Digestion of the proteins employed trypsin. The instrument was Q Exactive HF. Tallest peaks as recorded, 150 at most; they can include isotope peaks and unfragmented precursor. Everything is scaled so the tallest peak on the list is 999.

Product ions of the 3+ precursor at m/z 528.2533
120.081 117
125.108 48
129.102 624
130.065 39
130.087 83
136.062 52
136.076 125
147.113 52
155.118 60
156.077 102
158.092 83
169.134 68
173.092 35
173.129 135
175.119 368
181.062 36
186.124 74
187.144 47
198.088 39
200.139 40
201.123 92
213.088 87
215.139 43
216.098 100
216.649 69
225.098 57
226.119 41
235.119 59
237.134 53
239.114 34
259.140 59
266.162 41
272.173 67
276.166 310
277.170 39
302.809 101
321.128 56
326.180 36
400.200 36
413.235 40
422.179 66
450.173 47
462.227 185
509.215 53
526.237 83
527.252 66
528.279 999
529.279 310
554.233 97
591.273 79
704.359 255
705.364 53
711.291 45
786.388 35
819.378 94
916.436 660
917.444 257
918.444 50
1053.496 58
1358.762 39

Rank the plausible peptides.
* LSQSNHPDIEGETR | 0.99

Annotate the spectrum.
158.09 y1-17; 173.13 a2; 175.12 y1; 198.09 SQ-18 internal; 201.12 b2; 213.09 PD internal; 216.10 SQ internal; 235.12 HP internal; 259.14 y2-17; 276.17 y2; 277.17 y2 isotope; 462.23 y4; 591.27 y5; 704.36 y6; 705.36 y6 isotope; 819.38 y7; 916.44 y8; 917.44 y8 isotope; 918.44 y8 2nd isotope; 1053.50 y9

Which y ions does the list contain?
y1, y2, y4, y5, y6, y7, y8 and y9.

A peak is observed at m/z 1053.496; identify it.
m/z 1053.496 corresponds to y9, i.e. the last 9 residues (HPDIEGETR), charge 1+.